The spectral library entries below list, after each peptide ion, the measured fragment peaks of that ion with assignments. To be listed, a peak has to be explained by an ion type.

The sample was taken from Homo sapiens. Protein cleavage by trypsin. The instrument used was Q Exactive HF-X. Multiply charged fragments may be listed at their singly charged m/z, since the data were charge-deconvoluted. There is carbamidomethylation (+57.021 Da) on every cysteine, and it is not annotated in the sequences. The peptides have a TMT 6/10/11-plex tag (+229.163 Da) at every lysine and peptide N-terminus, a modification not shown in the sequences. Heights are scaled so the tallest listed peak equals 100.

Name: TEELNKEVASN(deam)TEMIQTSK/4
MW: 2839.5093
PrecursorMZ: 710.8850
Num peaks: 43
101.071 5 immonium Q
102.055 5 immonium E
104.053 12 immonium M
230.170 21 cleaved tag
232.157 2 y2 2+
242.150 4 int IQ
331.218 3 b1
376.275 24 y1
460.260 3 b2
463.308 43 y2
546.345 3 y3-H2O
564.356 55 y3
589.303 7 b3
674.404 21 y4-H2O
675.387 14 y4-NH3
692.415 31 y4
702.388 3 b4
787.489 2 y5-H2O
805.498 5 y5
816.430 2 b5
1145.700 2 a6
1173.689 14 b6
1274.736 5 a7
1302.731 45 b7
1373.807 7 a8
1401.800 46 b8
1420.757 8 prec 2+
1444.845 3 a9
1472.838 40 b9
1531.873 4 a10
1541.858 5 b10-H2O
1559.869 23 b10
1656.881 5 b11-H2O
1674.896 60 b11
1747.948 3 a12
1757.933 16 b12-H2O
1775.944 25 b12
1876.993 20 a13
1886.975 19 b13-H2O
1904.987 100 b13
2008.032 12 a14
2018.014 4 b14-H2O
2036.026 29 b14
Chance of being right: 98%

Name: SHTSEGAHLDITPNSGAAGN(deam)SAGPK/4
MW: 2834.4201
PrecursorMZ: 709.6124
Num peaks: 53
110.071 22 immonium H
115.087 2 int AA-CO
143.082 2 int AA
145.061 2 int SG
155.081 2 int GP
159.076 2 int SA
184.108 2 int PN-CO
185.056 3 int N(deam)S-H2O
202.082 2 int NS
203.066 3 int N(deam)S
212.103 10 int PN
216.098 4 int SGA
230.170 22 cleaved tag
237.168 8 y2 2+
242.077 4 int GN(deam)S-H2O
244.093 3 int AGN(deam)
260.088 3 int GN(deam)S
281.124 9 int PNS-H2O
299.135 4 int PNS
317.202 2 b1
331.125 2 int AGN(deam)S
356.157 3 int PNSG
366.177 4 int HLD
376.276 23 y1
454.261 4 b2
473.329 33 y2
530.350 46 y3
555.309 3 b3
601.388 12 y4
688.419 9 y5
771.384 5 b5
803.447 2 y6
828.405 12 b6
860.469 4 y7
871.447 5 a7
899.443 28 b7
1008.506 21 a8
1018.491 2 b8-H2O
1036.502 42 b8
1121.590 4 a9
1149.586 14 b9
1246.601 7 b10-H2O
1264.613 100 b10
1349.702 10 a11
1377.697 22 b11
1450.750 3 a12
1460.734 46 b12-H2O
1478.744 22 b12
1575.799 3 b13
1689.840 3 b14
1758.862 2 b15-H2O
1815.880 2 b16-H2O
1833.893 2 b16
Chance of being right: 99%

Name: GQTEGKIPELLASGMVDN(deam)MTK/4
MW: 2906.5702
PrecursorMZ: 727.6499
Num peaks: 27
102.055 6 immonium E
104.053 22 immonium M
183.149 12 int IP-CO
211.144 5 int IP
215.103 10 int VD
227.103 12 int PE
230.170 63 cleaved tag
231.061 15 int DN(deam)
340.186 13 int IPE
376.275 37 y1
477.323 59 y2
723.391 22 y4
838.418 27 y5
1059.620 39 b6
1144.710 21 a7
1154.693 6 b7-H2O
1172.704 89 b7
1370.804 11 a9
1398.799 100 b9
1483.889 18 a10
1511.885 96 b10
1624.967 45 b11
1696.005 29 b12
1765.028 7 b13-H2O
1783.042 12 b13
1822.048 19 b14-H2O
1840.059 29 b14
Chance of being right: 95%